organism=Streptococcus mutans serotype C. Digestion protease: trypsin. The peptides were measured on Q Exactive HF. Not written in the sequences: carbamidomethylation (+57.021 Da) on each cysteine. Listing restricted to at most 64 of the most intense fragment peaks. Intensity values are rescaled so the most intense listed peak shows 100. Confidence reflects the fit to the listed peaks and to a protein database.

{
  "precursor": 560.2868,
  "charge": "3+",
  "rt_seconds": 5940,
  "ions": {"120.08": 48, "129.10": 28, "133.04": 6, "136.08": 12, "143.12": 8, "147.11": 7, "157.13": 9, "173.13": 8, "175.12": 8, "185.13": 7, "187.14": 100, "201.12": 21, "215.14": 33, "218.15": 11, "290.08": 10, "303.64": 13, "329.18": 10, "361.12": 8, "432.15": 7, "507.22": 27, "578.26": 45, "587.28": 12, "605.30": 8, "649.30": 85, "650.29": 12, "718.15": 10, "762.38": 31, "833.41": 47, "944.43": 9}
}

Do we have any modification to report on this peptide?
No reportable modification.

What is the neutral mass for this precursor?
A neutral mass of 1677.839 Da follows from (m/z − 1.00728) × 3.

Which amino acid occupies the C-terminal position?
Lysine [K].

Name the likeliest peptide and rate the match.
{"TLFADGLQALAACEAK": "99%"}

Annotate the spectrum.
immonium F	120.08
y1-H2O	129.10
immonium C(cam)	133.04
y1	147.11
AL-CO internal	157.13
AL internal	185.13
a2	187.14
y2-NH3	201.12
b2	215.14
y2	218.15
CE internal	290.08
y3-H2O	329.18
ACE internal	361.12
AACE internal	432.15
y4	507.22
y5	578.26
b6-H2O	587.28
b6	605.30
y6	649.30
y7	762.38
y8	833.41

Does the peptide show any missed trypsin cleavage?
No missed cleavages.

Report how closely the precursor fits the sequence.
The deviation from the calculated m/z of 560.2871 is -0.6 ppm.